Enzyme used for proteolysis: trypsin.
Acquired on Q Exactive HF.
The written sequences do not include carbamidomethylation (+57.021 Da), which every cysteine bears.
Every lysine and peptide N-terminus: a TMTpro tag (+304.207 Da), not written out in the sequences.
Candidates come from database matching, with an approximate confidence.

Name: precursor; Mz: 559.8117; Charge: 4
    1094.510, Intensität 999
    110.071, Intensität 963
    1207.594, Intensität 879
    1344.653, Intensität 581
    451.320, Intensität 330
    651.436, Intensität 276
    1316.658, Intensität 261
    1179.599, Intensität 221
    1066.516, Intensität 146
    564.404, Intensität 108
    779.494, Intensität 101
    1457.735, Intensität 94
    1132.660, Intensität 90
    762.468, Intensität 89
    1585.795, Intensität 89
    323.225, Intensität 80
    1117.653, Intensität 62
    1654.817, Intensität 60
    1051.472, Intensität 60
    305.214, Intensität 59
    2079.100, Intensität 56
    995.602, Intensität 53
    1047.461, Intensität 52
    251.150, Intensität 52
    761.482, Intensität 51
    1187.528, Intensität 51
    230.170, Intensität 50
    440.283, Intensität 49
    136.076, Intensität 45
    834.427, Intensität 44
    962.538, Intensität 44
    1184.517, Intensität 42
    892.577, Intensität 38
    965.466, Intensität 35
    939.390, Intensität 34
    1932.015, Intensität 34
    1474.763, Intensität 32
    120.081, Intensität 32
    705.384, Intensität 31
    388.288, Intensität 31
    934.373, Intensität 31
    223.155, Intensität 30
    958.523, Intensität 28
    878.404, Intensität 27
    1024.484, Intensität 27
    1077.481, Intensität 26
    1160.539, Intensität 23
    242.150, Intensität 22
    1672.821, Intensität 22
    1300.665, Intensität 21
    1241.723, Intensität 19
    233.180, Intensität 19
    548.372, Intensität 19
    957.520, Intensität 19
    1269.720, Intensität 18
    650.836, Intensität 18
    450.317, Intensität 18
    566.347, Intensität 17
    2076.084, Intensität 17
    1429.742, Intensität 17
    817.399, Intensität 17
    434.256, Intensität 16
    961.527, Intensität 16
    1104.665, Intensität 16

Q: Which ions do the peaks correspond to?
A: y1 = 451.320, y2 = 564.404, y3 = 651.436, y4 = 779.494, y5 = 892.577, b1 = 434.256, b3 = 705.384, b4 = 834.427, b5 = 965.466, b6 = 1094.510, b7 = 1207.594, b8 = 1344.653, b9 = 1457.735, b10 = 1585.795, b11 = 1672.821, y4-H2O = 761.482, y4-NH3 = 762.468, b4-NH3 = 817.399, b6-NH3 = 1077.481, b11-H2O = 1654.817, a6 = 1066.516, a7 = 1179.599, a8 = 1316.658, a9 = 1429.742, int. IH-CO = 223.155, int. LQ = 242.150, int. IH = 251.150, imm(H) = 110.071, whole tag = 305.214

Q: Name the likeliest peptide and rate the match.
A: ERDEMEIHLQSLK
How sure: 99%

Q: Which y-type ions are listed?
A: y1, y2, y3, y4 and y5.

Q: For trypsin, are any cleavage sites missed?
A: Cleavage was missed after R2, for a total of 1.

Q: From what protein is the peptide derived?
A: Golgin A3 (Golga3, D3ZLD5), residues 924 to 936.